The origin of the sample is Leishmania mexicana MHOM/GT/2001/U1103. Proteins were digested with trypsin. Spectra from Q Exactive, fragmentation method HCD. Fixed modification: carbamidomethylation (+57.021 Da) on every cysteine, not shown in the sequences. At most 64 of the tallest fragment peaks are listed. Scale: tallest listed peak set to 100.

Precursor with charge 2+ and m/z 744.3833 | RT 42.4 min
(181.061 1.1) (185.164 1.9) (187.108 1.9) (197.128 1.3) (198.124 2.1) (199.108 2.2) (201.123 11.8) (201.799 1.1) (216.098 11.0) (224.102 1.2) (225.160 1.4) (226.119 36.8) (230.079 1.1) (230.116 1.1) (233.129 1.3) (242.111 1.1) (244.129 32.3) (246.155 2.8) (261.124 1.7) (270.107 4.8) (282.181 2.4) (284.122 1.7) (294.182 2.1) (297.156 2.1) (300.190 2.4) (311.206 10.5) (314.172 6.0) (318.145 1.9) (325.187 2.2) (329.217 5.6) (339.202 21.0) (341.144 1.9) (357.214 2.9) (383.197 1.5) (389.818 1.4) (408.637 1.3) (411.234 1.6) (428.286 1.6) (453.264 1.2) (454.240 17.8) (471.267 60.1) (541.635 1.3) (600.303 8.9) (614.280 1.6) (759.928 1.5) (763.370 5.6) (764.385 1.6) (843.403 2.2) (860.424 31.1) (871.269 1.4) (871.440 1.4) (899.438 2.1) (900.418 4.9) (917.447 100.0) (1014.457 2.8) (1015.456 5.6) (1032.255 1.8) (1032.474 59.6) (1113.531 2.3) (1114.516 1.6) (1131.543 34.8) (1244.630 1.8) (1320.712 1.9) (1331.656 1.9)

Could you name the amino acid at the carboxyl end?
Arginine, R.

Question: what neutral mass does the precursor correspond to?
Neutral mass = 2 × (m/z − 1.00728) = 1486.752 Da.

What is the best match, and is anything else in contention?
GVSIVDGPYEPQAR (confidence 90%)

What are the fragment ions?
- internal-VS, 187.108
- internal-SI, 201.123
- b3-H2O, 226.119
- internal-PY-CO, 233.129
- b3, 244.129
- y2, 246.155
- internal-PY, 261.124
- internal-DGP, 270.107
- internal-VSI-H2O, 282.181
- internal-PQA, 297.156
- internal-VSI, 300.190
- internal-GPY, 318.145
- a4, 329.217
- b4-H2O, 339.202
- b4, 357.214
- y4-NH3, 454.240
- y4, 471.267
- y6, 763.370
- y7-NH3, 843.403
- y7, 860.424
- y8-H2O, 899.438
- y8-NH3, 900.418
- y8, 917.447
- y9-H2O, 1014.457
- y9-NH3, 1015.456
- y9, 1032.474
- y10-H2O, 1113.531
- y10-NH3, 1114.516
- y10, 1131.543
- y11, 1244.630
- y12, 1331.656